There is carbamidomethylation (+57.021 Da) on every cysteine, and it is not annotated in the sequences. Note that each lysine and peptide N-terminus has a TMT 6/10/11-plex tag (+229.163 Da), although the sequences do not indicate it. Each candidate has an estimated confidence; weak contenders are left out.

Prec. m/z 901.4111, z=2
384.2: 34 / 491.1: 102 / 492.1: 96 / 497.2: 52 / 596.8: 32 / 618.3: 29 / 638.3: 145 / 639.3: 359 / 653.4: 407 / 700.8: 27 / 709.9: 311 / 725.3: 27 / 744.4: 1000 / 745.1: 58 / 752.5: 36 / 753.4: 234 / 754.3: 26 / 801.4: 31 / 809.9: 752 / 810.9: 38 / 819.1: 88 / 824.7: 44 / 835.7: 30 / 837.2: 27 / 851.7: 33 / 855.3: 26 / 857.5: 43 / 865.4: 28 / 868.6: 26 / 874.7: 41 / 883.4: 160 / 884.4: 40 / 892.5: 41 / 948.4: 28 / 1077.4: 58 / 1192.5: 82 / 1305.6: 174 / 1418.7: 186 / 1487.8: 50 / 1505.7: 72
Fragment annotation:
mz,ion
384.2,y3 +SMF
497.2,y4 +L
725.3,y6 +DI
618.3,b3 +CDL
948.4,b6 +SNE
1077.4,b7 +E
1192.5,b8 +D
1305.6,b9 +I
1418.7,b10 +L
1505.7,b11 +S
801.4,b5-H2O
1487.8,b11-H2O
892.5,parent-H2O²⁺
Candidates:
- CDLSNEEDILSMF: 0.90
PTMs: only the fixed ones
Molecular formula: C73[13C]4H121N16[15N]O28S2
Precursor error: -2.0 ppm
Share of listed intensity explained: 17%
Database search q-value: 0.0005
Protein match: Dehydrogenase/reductase SDR family member 11 (Dhrs11, G3V978)
Precursor neutral mass: 1800.808 Da
Cleavage: one end was not made by the enzyme
Residues the ladder does not order: C1-L3, S4-E6, M12-F13

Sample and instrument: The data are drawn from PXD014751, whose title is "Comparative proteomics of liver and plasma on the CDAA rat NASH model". Taxon: Rattus norvegicus. Recorded for this sample: strain: Han Wistar (RjHan:WI); time: 12 weeks on diet; diet: CDAA and CSAA animals mixed in one TMT plex. The proteins had been digested by trypsin. How were the spectra acquired? On Orbitrap Fusion Lumos, using CID. Low-resolution MS/MS; allow 0.5 m/z on fragment masses.